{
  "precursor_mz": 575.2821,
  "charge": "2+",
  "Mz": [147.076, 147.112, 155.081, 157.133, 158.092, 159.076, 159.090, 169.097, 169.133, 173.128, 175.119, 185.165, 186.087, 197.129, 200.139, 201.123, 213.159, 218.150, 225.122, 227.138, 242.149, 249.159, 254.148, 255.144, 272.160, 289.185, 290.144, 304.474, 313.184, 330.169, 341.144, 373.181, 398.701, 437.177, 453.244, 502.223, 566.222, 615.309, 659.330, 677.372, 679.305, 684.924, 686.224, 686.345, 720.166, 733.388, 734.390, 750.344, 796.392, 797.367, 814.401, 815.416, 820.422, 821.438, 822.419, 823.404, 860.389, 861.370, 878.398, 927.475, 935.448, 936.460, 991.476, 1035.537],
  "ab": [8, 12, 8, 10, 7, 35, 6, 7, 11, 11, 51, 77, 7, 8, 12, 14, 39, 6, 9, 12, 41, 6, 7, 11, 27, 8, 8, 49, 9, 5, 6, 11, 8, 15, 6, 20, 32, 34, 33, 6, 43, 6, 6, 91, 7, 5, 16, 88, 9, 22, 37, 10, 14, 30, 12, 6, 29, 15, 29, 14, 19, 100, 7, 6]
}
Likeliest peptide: SALQALEM[Oxidation]DR, 99%
Mods: oxidation on M8; Calculated monoisotopic mass: 1148.5496 Da; Share of listed intensity explained: 46%; Protein's organism: Homo sapiens; Order not shown by the fragments: S1-A2
Annotated peaks:
y1-NH3+: 158.092
b2+: 159.076
y1+: 175.119
b3-H2O+: 254.148
b3+: 272.160
y2+: 290.144
internal-ALQ: 313.184
y3-CH4SO+: 373.181
y3+: 437.177
b5-H2O+: 453.244
y4-CH4SO+: 502.223
y4+: 566.222
y5-CH4SO+: 615.309
y5+: 679.305
y6-CH4SO+: 686.345
y6+: 750.344
y7-CH4SO+: 814.401
y7-H2O+: 860.389
y7-NH3+: 861.370
y7+: 878.398
y8+: 991.476

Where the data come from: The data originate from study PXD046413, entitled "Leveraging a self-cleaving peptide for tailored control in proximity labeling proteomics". The sample analysed here came from Homo sapiens. The sample: material: cells; extract: streptavidin pull-down of biotinylated proteins. The proteins were cleaved with trypsin. Recorded on Q Exactive HF. The peak lists were processed by MaxQuant, which moves fragments of known charge to their 1+ m/z.